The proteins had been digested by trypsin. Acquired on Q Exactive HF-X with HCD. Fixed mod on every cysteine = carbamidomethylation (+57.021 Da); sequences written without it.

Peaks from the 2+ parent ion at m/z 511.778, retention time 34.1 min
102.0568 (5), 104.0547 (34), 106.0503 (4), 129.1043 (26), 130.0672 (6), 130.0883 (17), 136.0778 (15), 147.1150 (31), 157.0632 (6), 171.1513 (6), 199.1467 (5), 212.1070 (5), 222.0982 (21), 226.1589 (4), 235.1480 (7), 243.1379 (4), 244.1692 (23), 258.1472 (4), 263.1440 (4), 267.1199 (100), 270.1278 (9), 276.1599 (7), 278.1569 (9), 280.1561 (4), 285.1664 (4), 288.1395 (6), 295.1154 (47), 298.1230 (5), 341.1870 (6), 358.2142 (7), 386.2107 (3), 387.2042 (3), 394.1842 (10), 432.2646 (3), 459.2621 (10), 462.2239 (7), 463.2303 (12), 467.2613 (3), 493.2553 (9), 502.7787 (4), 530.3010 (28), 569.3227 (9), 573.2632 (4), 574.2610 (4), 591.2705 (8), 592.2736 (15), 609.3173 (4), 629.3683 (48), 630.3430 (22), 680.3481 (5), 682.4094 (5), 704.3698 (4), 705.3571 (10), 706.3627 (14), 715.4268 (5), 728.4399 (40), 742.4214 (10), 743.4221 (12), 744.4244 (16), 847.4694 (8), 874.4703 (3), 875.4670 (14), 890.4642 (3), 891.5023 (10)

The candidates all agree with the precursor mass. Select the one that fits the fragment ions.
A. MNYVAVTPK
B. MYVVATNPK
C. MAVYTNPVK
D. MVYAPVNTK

B
Matched b and y ions per candidate: 3 for A, 11 for B, 2 for C and 4 for D.

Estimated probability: 0.99
What each peak is: a2 at 267.1199, y6 at 629.3683, b2 at 295.1154, y7 at 728.4399, imm(M) at 104.0547, y1 at 147.1150, y5 at 530.3010, y1-H2O at 129.1043, y2 at 244.1692, y1-NH3 at 130.0883, imm(Y) at 136.0778, y8 at 891.5023, y4 at 459.2621, b3 at 394.1842, b4 at 493.2553, internal-YV-CO at 235.1480, y3 at 358.2142, internal-VV-CO at 171.1513, y3-NH3 at 341.1870, internal-VV at 199.1467, internal-NP at 212.1070, y2-H2O at 226.1589, internal-YV at 263.1440, internal-VATN at 386.2107